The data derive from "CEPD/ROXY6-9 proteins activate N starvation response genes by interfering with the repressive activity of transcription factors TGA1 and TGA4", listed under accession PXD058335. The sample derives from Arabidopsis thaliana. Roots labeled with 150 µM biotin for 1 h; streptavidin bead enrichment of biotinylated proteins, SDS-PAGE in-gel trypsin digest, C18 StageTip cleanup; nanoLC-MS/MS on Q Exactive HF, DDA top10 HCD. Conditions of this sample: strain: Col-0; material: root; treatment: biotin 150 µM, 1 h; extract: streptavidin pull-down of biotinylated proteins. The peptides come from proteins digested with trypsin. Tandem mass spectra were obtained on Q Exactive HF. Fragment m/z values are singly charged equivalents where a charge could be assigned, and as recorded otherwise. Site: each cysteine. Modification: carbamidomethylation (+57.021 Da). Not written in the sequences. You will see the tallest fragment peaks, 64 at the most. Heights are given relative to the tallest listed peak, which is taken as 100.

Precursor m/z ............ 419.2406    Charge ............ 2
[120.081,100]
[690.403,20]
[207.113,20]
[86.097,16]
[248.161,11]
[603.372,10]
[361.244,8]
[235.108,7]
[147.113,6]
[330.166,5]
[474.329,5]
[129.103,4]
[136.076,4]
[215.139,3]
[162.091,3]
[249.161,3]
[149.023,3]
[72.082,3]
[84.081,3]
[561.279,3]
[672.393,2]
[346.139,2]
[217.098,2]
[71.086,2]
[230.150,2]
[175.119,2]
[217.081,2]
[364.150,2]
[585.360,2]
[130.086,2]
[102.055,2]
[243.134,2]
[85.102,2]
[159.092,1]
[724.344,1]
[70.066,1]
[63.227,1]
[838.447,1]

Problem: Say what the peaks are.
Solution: 147.113 = y1+, 248.161 = y2+, 361.244 = y3+, 474.329 = y4+, 603.372 = y5+, 690.403 = y6+, 235.108 = b2+, 364.150 = b3+, 129.103 = y1-H2O+, 130.086 = y1-NH3+, 230.150 = y2-H2O+, 585.360 = y5-H2O+, 672.393 = y6-H2O+, 217.098 = b2-H2O+, 346.139 = b3-H2O+, 207.113 = a2+, 215.139 = LT internal, 217.081 = SE internal, 243.134 = EI internal, 330.166 = SEI internal, 84.081 = imm K-NH3, 86.097 = imm L/I, 102.055 = imm E, 120.081 = imm F

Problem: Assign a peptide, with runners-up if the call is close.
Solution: FSEILTK [0.99]

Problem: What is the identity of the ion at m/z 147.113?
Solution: The m/z 147.113 peak is y1+, meaning the last residue (K), charge 1+.

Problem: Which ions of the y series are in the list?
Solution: y1, y2, y3, y4, y5 and y6.

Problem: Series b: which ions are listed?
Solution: b2 and b3.

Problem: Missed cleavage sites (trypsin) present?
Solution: None present.